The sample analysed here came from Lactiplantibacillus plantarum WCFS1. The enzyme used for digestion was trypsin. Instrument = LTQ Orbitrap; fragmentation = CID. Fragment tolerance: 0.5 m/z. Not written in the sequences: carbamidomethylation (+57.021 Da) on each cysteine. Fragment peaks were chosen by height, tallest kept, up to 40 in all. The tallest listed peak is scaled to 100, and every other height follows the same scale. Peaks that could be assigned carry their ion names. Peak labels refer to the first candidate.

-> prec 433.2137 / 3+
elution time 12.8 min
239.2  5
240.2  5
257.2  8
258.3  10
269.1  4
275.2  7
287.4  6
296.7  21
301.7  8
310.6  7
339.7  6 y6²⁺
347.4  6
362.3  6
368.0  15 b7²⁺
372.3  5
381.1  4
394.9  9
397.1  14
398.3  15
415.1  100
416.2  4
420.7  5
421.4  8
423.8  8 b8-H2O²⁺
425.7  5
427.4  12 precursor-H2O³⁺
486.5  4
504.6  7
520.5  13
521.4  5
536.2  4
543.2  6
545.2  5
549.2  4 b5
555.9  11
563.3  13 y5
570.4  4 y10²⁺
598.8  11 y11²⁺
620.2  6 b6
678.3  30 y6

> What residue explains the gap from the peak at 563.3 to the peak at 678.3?
A residue mass of 115.0, that of aspartate (D), matches the observed gap of 115.0.

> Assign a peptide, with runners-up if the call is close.
TGKDFADESTVK [near certain]

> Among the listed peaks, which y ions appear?
y5, y6, y10 and y11.

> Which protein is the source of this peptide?
Oligopeptide ABC transporter, substrate binding protein (lp_0783, F9UM05), residues 353 to 364.

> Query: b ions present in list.
b5, b6 and b7.